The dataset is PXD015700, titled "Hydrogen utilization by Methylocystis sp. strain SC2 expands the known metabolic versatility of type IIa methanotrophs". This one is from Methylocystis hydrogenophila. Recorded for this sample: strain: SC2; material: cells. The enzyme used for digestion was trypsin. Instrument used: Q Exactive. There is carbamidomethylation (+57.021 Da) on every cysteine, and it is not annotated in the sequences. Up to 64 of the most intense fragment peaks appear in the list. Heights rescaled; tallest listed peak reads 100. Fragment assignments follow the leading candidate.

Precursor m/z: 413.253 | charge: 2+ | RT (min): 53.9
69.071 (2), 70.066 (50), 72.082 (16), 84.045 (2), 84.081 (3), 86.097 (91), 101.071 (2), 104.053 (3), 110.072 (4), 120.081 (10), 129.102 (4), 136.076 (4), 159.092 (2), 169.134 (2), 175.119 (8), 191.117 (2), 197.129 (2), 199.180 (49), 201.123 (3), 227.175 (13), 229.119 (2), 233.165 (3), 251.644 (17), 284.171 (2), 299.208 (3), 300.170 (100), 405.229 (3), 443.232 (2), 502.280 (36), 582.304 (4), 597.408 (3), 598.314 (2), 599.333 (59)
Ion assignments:
175.12	y1
405.23	y3
502.28	y4
251.64	y4++
599.33	y5
300.17	y5++
227.18	b2
582.30	y5-NH3
199.18	a2
169.13	int PV-CO
197.13	int PV
70.07	immonium P
72.08	immonium V
86.10	immonium L/I
104.05	immonium M
Matches:
#1 ILPPVMR (strong)
Modifications: none
Chemical formula: C38H68N10O8S
Calculated mass: 824.4942 Da
Explained intensity: 89%
Backbone bonds with an ion: 4 of 6
Precursor neutral mass: 824.491 Da
Stretches of unproven order: V5-M6